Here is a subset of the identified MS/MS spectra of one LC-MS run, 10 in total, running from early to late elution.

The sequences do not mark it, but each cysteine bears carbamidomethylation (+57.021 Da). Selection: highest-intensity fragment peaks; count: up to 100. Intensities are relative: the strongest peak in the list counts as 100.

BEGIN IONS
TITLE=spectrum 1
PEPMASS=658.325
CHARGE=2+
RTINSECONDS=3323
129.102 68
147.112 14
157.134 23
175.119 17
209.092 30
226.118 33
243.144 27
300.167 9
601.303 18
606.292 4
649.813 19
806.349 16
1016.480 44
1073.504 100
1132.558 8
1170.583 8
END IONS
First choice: NKGPLGNEEMAR (90%)
Elemental formula: C53H90N18O19S
Bond coverage: 5 of 11
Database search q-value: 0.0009
Peaks accounted for: 175.119 y1, 226.118 b2-NH3, 243.144 b2, 300.167 b3, 601.303 y11 2+, 649.813 p-NH3 2+, 806.349 y7, 1016.480 y9, 1073.504 y10

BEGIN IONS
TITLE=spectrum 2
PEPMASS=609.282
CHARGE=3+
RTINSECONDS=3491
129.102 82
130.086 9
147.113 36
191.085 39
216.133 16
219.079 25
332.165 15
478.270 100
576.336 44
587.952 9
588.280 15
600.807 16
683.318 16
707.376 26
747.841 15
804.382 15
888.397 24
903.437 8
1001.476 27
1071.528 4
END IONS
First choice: M[+15.9949]ALEGKDDNEMGTTAVK (90%)
Elemental formula: C73H124N20O30S2
Bond coverage: 6 of 16
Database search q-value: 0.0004
Peaks accounted for: 129.102 y1-H2O, 130.086 y1-NH3, 147.113 y1, 191.085 a2, 219.079 b2, 332.165 b3, 576.336 y6, 587.952 p-CH4SO 3+, 683.318 y13 2+, 707.376 y7, 747.841 y14 2+, 804.382 y15 2+

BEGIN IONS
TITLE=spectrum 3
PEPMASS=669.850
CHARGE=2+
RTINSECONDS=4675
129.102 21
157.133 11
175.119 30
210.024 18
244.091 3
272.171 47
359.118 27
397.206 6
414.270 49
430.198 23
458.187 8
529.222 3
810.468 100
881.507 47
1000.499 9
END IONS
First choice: AGDDVAPAVEPAVK (90%)
Elemental formula: C58H95N15O21
Bond coverage: 5 of 13
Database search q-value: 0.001
Peaks accounted for: 129.102 y1-H2O, 244.091 b3, 359.118 b4, 397.206 internal PAVE, 414.270 y4, 458.187 b5, 529.222 b6, 810.468 y8, 881.507 y9

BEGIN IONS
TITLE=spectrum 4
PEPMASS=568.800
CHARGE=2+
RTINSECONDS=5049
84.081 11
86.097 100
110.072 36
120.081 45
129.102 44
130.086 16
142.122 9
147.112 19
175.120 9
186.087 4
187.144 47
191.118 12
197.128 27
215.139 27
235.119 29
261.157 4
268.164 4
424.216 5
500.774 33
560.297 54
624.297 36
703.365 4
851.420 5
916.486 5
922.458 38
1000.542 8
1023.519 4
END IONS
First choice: LTANIAEYNK (99%)
Elemental formula: C50H81N13O17
Bond coverage: 7 of 9
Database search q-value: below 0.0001
Peaks accounted for: 84.081 immonium K-NH3, 86.097 immonium L/I, 129.102 y1-H2O, 130.086 y1-NH3, 147.112 y1, 186.087 internal AN, 187.144 a2, 197.128 b2-H2O, 215.139 b2, 261.157 y2, 268.164 b3-H2O, 424.216 y3, 624.297 y5, 851.420 y7, 922.458 y8, 1023.519 y9

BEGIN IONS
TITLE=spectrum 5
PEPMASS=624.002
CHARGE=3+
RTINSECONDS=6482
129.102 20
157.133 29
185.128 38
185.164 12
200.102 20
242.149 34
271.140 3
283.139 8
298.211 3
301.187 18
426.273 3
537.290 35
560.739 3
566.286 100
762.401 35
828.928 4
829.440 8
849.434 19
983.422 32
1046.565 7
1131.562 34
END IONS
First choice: ALLQIAEPGQSPQPHQR (90%)
Elemental formula: C81H132N26O25
Bond coverage: 7 of 16
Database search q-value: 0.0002
Peaks accounted for: 157.133 a2, 185.128 b2, 242.149 internal LQ, 283.139 internal PGQ, 298.211 b3, 426.273 b4, 537.290 y4, 566.286 y10 2+, 762.401 y6, 849.434 y7, 1131.562 y10

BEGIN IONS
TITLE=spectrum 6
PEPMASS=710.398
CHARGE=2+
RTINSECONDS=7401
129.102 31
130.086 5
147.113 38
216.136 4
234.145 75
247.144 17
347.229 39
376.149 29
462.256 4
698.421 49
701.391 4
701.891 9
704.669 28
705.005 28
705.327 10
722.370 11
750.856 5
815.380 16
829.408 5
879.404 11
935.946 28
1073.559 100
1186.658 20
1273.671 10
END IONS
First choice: VRVELTPYDLSK (90%)
Elemental formula: C64H106N16O20
Bond coverage: 5 of 11
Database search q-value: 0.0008
Peaks accounted for: 129.102 y1-H2O, 130.086 y1-NH3, 147.113 y1, 216.136 y2-H2O, 234.145 y2, 347.229 y3, 376.149 internal PYD, 462.256 y4, 698.421 b6, 701.391 p-H2O 2+, 722.370 y6, 1073.559 b9, 1186.658 b10, 1273.671 b11

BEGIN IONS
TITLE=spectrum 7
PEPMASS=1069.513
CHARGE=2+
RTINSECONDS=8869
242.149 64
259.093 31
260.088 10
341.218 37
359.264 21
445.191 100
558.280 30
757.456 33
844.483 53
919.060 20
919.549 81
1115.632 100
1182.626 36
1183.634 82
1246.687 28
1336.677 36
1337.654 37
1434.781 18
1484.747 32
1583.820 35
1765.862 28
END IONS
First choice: GSDLGGGCSTMGTLSGGGNIVIK (90%)
Elemental formula: C86H148N26O33S2
Bond coverage: 8 of 22
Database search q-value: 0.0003
Peaks accounted for: 260.088 b3, 359.264 y3, 757.456 y8, 844.483 y9, 1115.632 y12, 1246.687 y13, 1434.781 y15, 1765.862 y19

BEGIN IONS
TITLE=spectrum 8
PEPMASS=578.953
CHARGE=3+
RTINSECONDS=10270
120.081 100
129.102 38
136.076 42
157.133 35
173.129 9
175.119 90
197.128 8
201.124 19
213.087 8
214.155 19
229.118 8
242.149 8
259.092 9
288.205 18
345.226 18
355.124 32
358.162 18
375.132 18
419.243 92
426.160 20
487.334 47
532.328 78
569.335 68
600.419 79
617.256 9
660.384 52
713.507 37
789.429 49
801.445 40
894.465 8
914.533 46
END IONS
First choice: MQDLELSEEQIMIR (99%)
Elemental formula: C72H123N19O26S2
Bond coverage: 8 of 13
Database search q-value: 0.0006
Peaks accounted for: 175.119 y1, 288.205 y2, 358.162 internal DLE, 375.132 b3, 419.243 y3, 532.328 y4, 617.256 b5, 660.384 y5, 789.429 y6

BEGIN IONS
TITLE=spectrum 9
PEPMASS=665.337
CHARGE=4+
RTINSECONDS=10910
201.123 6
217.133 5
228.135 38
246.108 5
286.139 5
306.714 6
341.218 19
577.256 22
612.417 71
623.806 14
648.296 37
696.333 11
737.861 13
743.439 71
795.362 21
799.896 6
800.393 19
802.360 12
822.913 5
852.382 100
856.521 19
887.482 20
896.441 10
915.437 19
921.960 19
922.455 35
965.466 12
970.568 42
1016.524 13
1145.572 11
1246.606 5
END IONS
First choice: MQYEHLLVAVDLTEECDPVIKR (90%)
Elemental formula: C116H188N30O37S2
Bond coverage: 8 of 21
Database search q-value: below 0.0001
Peaks accounted for: 286.139 internal AVD, 306.714 y5 2+, 612.417 y5, 623.806 y10 2+, 737.861 y12 2+, 802.360 b6, 822.913 y14 2+, 887.482 y7, 915.437 b7, 1016.524 y8, 1246.606 y10

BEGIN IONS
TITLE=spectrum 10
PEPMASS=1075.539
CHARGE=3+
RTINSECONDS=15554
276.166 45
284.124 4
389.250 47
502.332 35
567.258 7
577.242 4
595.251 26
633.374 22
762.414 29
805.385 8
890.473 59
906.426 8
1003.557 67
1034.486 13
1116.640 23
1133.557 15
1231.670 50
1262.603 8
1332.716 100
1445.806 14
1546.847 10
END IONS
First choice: TLGCYPLTGAVESEAETLTDIIQEMLLTR (99%)
Elemental formula: C139H230N34O49S2
Bond coverage: 18 of 28
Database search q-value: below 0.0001
Peaks accounted for: 276.166 y2, 389.250 y3, 502.332 y4, 567.258 a5, 577.242 b5-H2O, 595.251 b5, 633.374 y5, 762.414 y6, 805.385 b7, 890.473 y7, 906.426 b8, 1003.557 y8, 1034.486 b10, 1116.640 y9, 1133.557 b11, 1231.670 y10, 1262.603 b12, 1332.716 y11, 1445.806 y12, 1546.847 y13

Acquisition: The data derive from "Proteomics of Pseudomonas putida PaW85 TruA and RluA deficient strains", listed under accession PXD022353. The sample material stems from Pseudomonas putida KT2440. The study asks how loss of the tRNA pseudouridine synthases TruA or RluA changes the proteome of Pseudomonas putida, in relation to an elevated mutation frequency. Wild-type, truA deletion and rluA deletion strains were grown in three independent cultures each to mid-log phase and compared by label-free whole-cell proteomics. Conditions of this sample: strain: PaW85 (KT2440 isogenic); material: whole cells; genotype: rluA deletion; medium: M9 glucose + casamino acids; time: mid-log phase. Peptides were generated by digestion with trypsin. Data acquired on LTQ Orbitrap XL.